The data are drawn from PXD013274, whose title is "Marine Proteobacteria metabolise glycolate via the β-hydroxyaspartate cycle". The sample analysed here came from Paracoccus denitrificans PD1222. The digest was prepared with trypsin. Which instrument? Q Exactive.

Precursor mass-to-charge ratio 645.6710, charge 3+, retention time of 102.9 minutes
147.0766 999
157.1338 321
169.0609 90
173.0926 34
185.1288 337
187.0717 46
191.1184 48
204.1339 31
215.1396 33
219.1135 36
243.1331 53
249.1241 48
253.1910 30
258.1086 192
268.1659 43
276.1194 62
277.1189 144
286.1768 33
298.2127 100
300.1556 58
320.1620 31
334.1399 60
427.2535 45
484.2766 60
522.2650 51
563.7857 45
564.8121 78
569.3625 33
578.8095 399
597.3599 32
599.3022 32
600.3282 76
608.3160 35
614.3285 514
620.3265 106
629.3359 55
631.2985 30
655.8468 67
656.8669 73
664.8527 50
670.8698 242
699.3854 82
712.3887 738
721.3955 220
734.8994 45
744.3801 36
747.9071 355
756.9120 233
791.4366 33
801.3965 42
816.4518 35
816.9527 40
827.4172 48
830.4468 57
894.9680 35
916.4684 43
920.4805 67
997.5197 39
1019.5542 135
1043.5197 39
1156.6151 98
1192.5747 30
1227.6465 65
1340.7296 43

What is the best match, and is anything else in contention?
ALLEGLGHEVHALTAFEGA
Posterior probability: 99%

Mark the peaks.
y2 at 147.0766, a2 at 157.1338, int EG-H2O at 169.0609, int TA at 173.0926, b2 at 185.1288, int EG at 187.0717, int AF-CO at 191.1184, int LT at 215.1396, int AF at 219.1135, int LE at 243.1331, int FE-CO at 249.1241, y3-H2O at 258.1086, int ALT-H2O at 268.1659, y3 at 276.1194, int FE at 277.1189, int ALT at 286.1768, b3 at 298.2127, int LEG at 300.1556, int TAF at 320.1620, int FEG at 334.1399, b4 at 427.2535, b5 at 484.2766, y11-H2O^2 at 563.7857, a6 at 569.3625, b11^2 at 578.8095, b6 at 597.3599, b12^2 at 614.3285, b13^2 at 670.8698, b14-H2O^2 at 712.3887, b14^2 at 721.3955, b15-H2O^2 at 747.9071, b15^2 at 756.9120, b8 at 791.4366, b16^2 at 830.4468, b17^2 at 894.9680, b9 at 920.4805, y10-H2O at 997.5197, b10 at 1019.5542, b11 at 1156.6151, b12 at 1227.6465, b13 at 1340.7296

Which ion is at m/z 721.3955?
The peak at m/z 721.3955 is b14^2: the first 14 residues (ALLEGLGHEVHALT), charge 2+.

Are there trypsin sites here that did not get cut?
No site was missed.

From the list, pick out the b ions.
b2, b3, b4, b5, b6, b8, b9, b10, b11, b12, b13, b14, b15, b16 and b17.

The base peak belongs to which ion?
m/z 147.0766 is labelled y2, which refers to the last 2 residues (GA), charge 1+.